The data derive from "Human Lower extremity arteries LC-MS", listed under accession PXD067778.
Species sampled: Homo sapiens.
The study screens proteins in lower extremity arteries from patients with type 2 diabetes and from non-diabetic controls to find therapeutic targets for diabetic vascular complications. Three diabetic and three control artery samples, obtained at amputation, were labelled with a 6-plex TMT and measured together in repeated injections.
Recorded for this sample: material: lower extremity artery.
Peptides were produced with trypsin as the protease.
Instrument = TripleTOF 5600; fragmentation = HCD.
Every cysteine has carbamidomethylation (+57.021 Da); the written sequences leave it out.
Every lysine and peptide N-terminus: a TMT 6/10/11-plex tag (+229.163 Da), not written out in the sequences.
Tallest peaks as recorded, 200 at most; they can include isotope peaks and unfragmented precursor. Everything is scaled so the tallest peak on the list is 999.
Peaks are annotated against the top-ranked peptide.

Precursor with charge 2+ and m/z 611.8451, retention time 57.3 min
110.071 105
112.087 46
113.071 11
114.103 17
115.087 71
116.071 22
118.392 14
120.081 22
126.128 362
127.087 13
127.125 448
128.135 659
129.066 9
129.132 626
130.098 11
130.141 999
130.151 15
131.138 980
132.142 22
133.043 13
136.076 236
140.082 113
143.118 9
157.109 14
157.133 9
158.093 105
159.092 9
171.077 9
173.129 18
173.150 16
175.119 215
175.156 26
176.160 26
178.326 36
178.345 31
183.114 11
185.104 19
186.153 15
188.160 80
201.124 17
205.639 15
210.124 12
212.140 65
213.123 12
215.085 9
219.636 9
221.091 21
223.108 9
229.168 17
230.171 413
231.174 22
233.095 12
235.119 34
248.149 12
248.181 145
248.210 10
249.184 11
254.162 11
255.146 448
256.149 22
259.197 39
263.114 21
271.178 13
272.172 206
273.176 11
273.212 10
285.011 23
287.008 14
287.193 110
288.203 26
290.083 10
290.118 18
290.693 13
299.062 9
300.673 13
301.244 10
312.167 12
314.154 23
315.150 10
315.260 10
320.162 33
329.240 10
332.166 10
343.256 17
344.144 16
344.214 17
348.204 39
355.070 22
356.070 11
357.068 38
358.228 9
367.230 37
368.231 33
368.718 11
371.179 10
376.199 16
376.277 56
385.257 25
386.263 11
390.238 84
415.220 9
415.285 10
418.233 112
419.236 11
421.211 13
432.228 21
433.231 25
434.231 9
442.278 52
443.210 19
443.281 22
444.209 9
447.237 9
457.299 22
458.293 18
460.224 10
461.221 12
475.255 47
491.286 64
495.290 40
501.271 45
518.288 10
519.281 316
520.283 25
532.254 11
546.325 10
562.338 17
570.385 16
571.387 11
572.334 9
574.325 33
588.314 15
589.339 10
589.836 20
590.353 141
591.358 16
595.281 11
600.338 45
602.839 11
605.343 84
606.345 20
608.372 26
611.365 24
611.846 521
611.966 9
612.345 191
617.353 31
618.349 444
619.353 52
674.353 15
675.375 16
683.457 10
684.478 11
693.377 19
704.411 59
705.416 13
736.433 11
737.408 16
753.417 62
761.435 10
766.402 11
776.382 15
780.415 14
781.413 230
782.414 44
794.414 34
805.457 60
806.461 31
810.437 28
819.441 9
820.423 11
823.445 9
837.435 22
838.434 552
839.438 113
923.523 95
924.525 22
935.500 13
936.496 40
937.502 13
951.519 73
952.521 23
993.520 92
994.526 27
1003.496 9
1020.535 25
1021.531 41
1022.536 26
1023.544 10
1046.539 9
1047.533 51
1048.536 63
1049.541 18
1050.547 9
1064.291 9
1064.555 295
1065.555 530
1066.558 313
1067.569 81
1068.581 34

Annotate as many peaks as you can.
175.12 is y_1+ +R | 272.17 is y_2+ +P | 385.26 is y_3+ +L | 442.28 is y_4+ +G | 605.34 is y_5+ +Y | 704.41 is y_6+ +V | 805.46 is y_7+ +T | 936.50 is y_8+ +M | 287.19 is b_1+ +G | 418.23 is b_2+ +M | 519.28 is b_3+ +T | 618.35 is b_4+ +V | 781.41 is b_5+ +Y | 838.43 is b_6+ +G | 951.52 is b_7+ +L | 157.11 is y_1-H2O+ | 158.09 is y_1-NH3+ | 254.16 is y_2-H2O+ | 255.15 is y_2-NH3+ | 588.31 is y_5-NH3+ | 501.27 is b_3-H2O+ | 600.34 is b_4-H2O+ | 820.42 is b_6-H2O+ | 259.20 is a_1+ | 390.24 is a_2+ | 491.29 is a_3+ | 590.35 is a_4+ | 753.42 is a_5+ | 810.44 is a_6+ | 923.52 is a_7+ | 602.84 is precursor-H2O++ | 611.85 is precursor++ | 173.13 is int(TV-CO) | 183.11 is int(TV-H2O) | 201.12 is int(TV) | 215.09 is int(MT-H2O) | 221.09 is int(YG) | 233.10 is int(MT) | 314.15 is int(MTV-H2O) | 320.16 is int(VYG) | 332.17 is int(MTV) | 421.21 is int(TVYG) | 112.09 is imm. R-NH3 | 136.08 is imm. Y | 230.17 is intact tag | 126.13 is reporter ion | 127.13 is reporter ion | 128.14 is reporter ion | 129.13 is reporter ion | 130.14 is reporter ion | 131.14 is reporter ion | 132.14 is reporter ion 13C | 231.17 is intact tag 13C | 256.15 is y_2-NH3+ 13C | 273.18 is y_2+ 13C | 386.26 is y_3+ 13C | 419.24 is b_2+ 13C | 520.28 is b_3+ 13C | 591.36 is a_4+ 13C | 612.35 is precursor++ 13C | 619.35 is b_4+ 13C | 705.42 is y_6+ 13C | 782.41 is b_5+ 13C | 839.44 is b_6+ 13C | 924.53 is a_7+ 13C | 937.50 is y_8+ 13C | 952.52 is b_7+ 13C

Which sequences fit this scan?
GMTVYGLPR
Assignment confidence: 0.99
Apparently also in the isolation window: NVYSLEIR (2+), giving 288.20 is y_2+ | 443.28 is b_2+ | 606.35 is b_3+ | 693.38 is b_4+ | 806.46 is b_5+ | 935.50 is b_6+